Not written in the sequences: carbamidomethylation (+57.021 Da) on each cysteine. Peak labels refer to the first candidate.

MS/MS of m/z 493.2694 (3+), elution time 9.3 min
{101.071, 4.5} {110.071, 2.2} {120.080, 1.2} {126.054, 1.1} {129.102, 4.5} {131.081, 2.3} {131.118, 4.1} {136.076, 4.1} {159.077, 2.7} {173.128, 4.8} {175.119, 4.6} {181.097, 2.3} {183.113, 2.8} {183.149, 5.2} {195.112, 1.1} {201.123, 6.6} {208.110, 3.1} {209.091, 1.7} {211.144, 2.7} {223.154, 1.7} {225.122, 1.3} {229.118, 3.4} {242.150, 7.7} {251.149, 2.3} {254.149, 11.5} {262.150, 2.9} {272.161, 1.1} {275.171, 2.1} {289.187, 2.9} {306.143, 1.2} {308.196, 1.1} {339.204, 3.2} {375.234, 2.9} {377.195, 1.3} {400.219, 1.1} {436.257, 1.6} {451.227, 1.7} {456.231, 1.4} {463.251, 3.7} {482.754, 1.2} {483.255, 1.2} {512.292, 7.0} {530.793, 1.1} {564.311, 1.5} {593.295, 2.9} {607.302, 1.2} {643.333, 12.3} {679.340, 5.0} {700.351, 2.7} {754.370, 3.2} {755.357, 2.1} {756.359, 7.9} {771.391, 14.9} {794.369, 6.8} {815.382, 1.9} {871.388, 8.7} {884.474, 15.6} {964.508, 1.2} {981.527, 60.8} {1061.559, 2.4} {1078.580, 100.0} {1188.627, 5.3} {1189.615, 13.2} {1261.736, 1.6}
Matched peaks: 175.119 (y1) | 262.150 (y2) | 375.234 (y3) | 512.292 (y4) | 643.333 (y5) | 771.391 (y6) | 884.474 (y7) | 981.527 (y8) | 1078.580 (y9) | 159.077 (b2) | 272.161 (b3) | 400.219 (b4) | 754.370 (y6-NH3) | 377.195 (y6-H2O++) | 964.508 (y8-NH3) | 482.754 (y8-NH3++) | 1061.559 (y9-NH3) | 530.793 (y9-H2O++) | 1188.627 (y10-H2O) | 1189.615 (y10-NH3) | 254.149 (b3-H2O) | 131.081 (a2) | 173.128 (int SL-CO) | 183.113 (int SL-H2O) | 183.149 (int PL-CO) | 195.112 (int PP) | 201.123 (int SL) | 211.144 (int PL) | 223.154 (int HL-CO) | 242.150 (int LQ) | 251.149 (int HL) | 308.196 (int PPL) | 339.204 (int LQP) | 436.257 (int LQPP) | 607.302 (int PLQMH) | 101.071 (Imm-Q) | 110.071 (Imm-H) | 483.255 (y8-NH3++ 13C)
Sequence: ASLQPPLQMHLSR, probability 99%
Elemental formula: C64H108N20O18S; Cleavages seen: 11 of 12; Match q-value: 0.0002; Order not fixed by the main ion series: A1-S2

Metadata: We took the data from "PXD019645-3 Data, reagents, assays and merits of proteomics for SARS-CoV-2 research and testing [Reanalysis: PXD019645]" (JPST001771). Proteolysis was carried out with trypsin. Tandem mass spectra were obtained on Orbitrap Fusion Lumos.